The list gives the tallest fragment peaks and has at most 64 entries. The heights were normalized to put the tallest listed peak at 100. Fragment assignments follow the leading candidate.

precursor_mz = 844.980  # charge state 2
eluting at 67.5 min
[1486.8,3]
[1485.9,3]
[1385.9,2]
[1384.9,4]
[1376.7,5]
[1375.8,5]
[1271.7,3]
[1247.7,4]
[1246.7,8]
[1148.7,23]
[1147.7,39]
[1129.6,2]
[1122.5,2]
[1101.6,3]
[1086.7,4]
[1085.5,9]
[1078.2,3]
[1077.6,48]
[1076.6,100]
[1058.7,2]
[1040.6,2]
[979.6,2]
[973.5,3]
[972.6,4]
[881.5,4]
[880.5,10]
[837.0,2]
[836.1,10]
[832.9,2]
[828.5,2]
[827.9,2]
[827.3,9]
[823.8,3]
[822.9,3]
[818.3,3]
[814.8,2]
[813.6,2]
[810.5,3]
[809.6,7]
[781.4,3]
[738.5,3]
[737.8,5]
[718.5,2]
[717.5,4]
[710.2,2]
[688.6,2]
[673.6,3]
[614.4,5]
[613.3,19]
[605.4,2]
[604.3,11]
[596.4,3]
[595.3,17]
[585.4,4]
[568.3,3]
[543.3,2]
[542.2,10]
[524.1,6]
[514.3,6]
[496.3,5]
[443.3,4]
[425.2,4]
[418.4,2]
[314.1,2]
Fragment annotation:
y10: 1076.6
y10 iso1: 1077.6
y11: 1147.7
y11 iso1: 1148.7
b6: 613.3
b6-18: 595.3
y6: 604.3
b5: 542.2
y8: 880.5
precursor-18^2+: 836.1
b10: 1085.5
y12: 1246.7
b8: 809.6
a5: 514.3
b6 iso1: 614.4
y13 iso1: 1376.7
y13: 1375.8
b4-18: 425.2
y12 iso1: 1247.7
b10 iso1: 1086.7
y7: 717.5
b9: 972.6
y8 iso1: 881.5
b13: 1384.9
b4: 443.3
a6: 585.4
b14: 1485.9
b9 iso1: 973.5
b8 iso1: 810.5
b14 iso1: 1486.8
b12: 1271.7
b13 iso1: 1385.9
b5 iso1: 543.3
y10-18: 1058.7
y9: 979.6
b3: 314.1
y7 iso1: 718.5
y11-18: 1129.6
y6 iso1: 605.4
y4: 418.4
Shortlist:
* TLVEVAPVYLN[Deamidated]ALTGK | high, 95%
Formula: C78H129N17O24; Calculated mass: 1687.9396 Da; Backbone bonds with an ion: 11 of 15; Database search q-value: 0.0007; Protein match: Protein translocase subunit SecA 2 (secA2, Q183M9); Residues: 107-122; Protein's organism: Clostridioides difficile; Order taken from the database: T1-V3, N11-A12, G15-K16

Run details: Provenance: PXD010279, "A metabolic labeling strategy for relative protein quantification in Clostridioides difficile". Sample organism: Clostridioides difficile 630. Experimental condition: strain: 630Δerm; material: cells; extract: cytosolic protein fraction; medium: brain heart infusion (BHI) complex medium; time: late exponential phase; internal standard: 15N-labelled cells grown on 15N-CDCM. Proteins were digested with trypsin. Peptides were fragmented with CID and the spectra were recorded on LTQ Orbitrap Velos. Fragments were measured at unit resolution, so match them within 0.5 m/z.